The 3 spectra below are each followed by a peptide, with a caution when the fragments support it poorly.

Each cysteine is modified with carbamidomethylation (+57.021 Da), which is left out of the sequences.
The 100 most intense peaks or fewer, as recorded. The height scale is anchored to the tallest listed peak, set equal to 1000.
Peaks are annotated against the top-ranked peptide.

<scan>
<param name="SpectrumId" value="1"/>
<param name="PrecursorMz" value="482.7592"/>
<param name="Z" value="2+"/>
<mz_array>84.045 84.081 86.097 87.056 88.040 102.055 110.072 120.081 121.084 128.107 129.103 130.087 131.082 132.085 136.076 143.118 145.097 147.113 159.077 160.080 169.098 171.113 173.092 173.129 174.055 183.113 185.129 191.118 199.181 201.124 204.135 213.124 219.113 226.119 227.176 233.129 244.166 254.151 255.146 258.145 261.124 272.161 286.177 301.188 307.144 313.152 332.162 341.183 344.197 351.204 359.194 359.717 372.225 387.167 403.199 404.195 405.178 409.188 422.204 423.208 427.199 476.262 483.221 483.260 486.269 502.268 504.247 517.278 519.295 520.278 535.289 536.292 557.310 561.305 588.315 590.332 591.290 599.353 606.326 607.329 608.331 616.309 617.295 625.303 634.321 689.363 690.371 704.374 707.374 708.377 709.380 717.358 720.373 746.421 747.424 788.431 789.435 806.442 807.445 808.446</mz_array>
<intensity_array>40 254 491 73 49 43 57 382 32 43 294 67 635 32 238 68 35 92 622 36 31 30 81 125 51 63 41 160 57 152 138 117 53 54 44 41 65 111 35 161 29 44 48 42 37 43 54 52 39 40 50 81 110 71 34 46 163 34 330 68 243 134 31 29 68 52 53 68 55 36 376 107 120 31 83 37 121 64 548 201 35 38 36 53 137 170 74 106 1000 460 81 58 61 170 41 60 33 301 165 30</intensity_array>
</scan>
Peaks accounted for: 84.045: imm. E-H2O | 84.081: imm. K-NH3 | 102.055: imm. E | 129.103: y1-H2O | 130.087: y1-NH3 | 143.118: a1 | 147.113: y1 | 171.113: b1 | 258.145: b2 | 341.183: b3-H2O | 359.194: b3 | 588.315: y4-H2O | 606.326: y4 | 607.329: y4 isotope | 608.331: y4 2nd isotope | 689.363: b5 | 690.371: b5 isotope | 707.374: y5 | 708.377: y5 isotope | 709.380: y5 2nd isotope
Best candidate: (ac)-KSTW(ox)KEK, very high
Neutral mass: 963.504 Da

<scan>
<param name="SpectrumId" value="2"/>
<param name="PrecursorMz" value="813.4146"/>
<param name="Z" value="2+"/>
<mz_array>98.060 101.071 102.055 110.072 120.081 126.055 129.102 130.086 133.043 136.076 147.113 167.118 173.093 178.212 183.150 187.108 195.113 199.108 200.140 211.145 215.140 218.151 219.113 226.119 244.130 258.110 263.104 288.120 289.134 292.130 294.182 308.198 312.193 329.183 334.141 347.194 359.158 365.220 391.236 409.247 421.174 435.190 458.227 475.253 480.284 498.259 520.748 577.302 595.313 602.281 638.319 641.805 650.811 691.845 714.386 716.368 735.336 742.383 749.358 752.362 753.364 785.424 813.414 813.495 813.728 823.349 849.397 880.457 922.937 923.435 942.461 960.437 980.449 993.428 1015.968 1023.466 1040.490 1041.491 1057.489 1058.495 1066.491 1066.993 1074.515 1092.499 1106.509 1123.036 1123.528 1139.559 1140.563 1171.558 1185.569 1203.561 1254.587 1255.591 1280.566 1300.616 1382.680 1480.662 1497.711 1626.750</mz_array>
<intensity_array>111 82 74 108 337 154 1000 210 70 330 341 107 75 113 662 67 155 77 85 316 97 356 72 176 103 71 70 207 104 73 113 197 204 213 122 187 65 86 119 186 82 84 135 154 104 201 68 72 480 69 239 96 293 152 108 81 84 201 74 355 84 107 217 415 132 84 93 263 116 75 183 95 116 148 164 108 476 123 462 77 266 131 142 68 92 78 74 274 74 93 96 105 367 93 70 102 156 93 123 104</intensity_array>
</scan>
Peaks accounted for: no ion series assigned
Best candidate: unknown
Neutral mass: 1624.815 Da

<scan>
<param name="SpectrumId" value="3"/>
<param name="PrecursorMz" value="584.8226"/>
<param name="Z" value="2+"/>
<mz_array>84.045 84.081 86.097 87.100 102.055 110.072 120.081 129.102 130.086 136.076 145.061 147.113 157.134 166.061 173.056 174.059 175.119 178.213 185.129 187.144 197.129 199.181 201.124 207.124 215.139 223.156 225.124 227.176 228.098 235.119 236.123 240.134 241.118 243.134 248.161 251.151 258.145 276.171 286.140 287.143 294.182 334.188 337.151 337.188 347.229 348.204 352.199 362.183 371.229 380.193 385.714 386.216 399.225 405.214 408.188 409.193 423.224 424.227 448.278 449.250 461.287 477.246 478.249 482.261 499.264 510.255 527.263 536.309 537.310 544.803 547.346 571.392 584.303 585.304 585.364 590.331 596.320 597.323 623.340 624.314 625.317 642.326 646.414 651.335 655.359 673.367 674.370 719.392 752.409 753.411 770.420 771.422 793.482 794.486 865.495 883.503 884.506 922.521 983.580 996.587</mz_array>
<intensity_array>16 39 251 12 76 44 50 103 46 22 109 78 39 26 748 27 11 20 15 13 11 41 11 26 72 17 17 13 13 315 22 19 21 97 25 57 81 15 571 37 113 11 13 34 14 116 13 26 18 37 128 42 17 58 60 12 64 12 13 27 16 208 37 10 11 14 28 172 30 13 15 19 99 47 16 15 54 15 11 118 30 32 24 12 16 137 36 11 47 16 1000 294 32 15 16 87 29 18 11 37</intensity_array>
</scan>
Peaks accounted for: 84.045: imm. E-H2O | 84.081: imm. K-NH3 | 86.097: imm. L/I | 87.100: imm. L/I isotope | 102.055: imm. E | 110.072: imm. H | 120.081: imm. F | 129.102: y1-H2O | 130.086: y1-NH3 | 147.113: y1 | 276.171: y2-H2O | 294.182: y2 | 337.188: y5(2+) | 348.204: internal-IPH | 362.183: internal-HIE-H2O | 380.193: internal-HIE | 385.714: y6(2+) | 386.216: y6(2+) isotope | 405.214: y3-H2O | 423.224: y3 | 424.227: y3 isotope | 461.287: internal-LIPH | 477.246: internal-PHIE | 478.249: internal-PHIE isotope | 527.263: internal-HIEF | 536.309: y4 | 537.310: y4 isotope | 624.314: internal-PHIEF | 625.317: internal-PHIEF isotope | 655.359: y5-H2O | 673.367: y5 | 674.370: y5 isotope | 752.409: y6-H2O | 753.411: y6-H2O isotope | 770.420: y6 | 771.422: y6 isotope | 865.495: y7-H2O | 883.503: y7 | 884.506: y7 isotope | 996.587: y8
Best candidate: (ac)-ELIPHIEFK isolated at M+1, high
Neutral mass: 1167.631 Da (M+1 peak)

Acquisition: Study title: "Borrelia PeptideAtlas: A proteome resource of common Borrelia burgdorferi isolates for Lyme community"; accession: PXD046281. Derived from Borreliella burgdorferi. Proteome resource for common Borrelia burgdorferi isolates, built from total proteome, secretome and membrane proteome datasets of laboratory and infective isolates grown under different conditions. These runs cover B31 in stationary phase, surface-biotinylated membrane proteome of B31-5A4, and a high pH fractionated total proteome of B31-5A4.